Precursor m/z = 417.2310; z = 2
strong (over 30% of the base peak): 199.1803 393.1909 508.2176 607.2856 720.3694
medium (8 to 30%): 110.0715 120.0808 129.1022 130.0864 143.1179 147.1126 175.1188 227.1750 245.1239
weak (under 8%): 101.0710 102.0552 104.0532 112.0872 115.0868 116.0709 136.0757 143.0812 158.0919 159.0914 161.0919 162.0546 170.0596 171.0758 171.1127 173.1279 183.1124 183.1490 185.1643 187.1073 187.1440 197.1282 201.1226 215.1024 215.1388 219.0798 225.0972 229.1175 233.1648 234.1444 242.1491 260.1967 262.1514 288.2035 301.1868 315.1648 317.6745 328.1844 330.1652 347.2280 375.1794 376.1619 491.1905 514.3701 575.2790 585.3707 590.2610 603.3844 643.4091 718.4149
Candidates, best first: {"ILVDMSR": 0.99}
PTMs: none
Elemental formula: C35H64N10O11S
Monoisotopic mass: 832.4477 Da
Precursor mass error: -0.3 ppm
Organism: Drosophila melanogaster
Assignments: 104.05 (immonium M) | 112.09 (immonium R-NH3) | 158.09 (y1-NH3) | 175.12 (y1) | 187.11 (int VD-CO) | 199.18 (a2) | 215.10 (int VD) | 219.08 (int MS) | 227.18 (b2) | 245.12 (y2-NH3) | 262.15 (y2) | 328.18 (int LVD) | 375.18 (y3-H2O) | 376.16 (y3-NH3) | 393.19 (y3) | 491.19 (y4-NH3) | 508.22 (y4) | 590.26 (y5-NH3) | 607.29 (y5) | 720.37 (y6)

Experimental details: Species of origin: Drosophila melanogaster. Proteins were subjected to digestion with trypsin. The fragmentation method was HCD, and the measurements were made on Q Exactive.